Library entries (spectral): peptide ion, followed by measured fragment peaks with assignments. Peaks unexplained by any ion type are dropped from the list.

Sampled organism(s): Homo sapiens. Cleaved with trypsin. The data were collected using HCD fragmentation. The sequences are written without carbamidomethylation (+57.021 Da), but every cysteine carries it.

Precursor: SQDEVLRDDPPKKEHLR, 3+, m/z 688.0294
m/z:175.119, y:33, ann:y1
m/z:216.097, y:31, ann:b2
m/z:226.154, y:17, ann:internal-PK
m/z:323.207, y:10, ann:internal-PPK
m/z:405.750, y:20, ann:y6²⁺
m/z:425.261, y:16, ann:y3
m/z:454.276, y:108, ann:y7²⁺
m/z:494.291, y:13, ann:y8-NH3²⁺
m/z:502.802, y:1000, ann:y8²⁺
m/z:554.303, y:29, ann:y4
m/z:560.317, y:24, ann:y9²⁺
m/z:682.026, y:11, ann:precursor-H2O³⁺
m/z:682.344, y:14, ann:precursor-NH3³⁺
m/z:682.402, y:37, ann:y5
m/z:752.420, y:11, ann:y12²⁺
m/z:801.956, y:16, ann:y13²⁺
m/z:810.492, y:26, ann:y6
m/z:907.545, y:52, ann:y7
m/z:915.484, y:12, ann:y15-NH3²⁺
m/z:923.990, y:57, ann:y15²⁺
m/z:943.444, y:54, ann:b8
m/z:1004.598, y:33, ann:y8
m/z:1040.461, y:10, ann:b9-H2O
m/z:1058.472, y:551, ann:b9
Conf.: 99%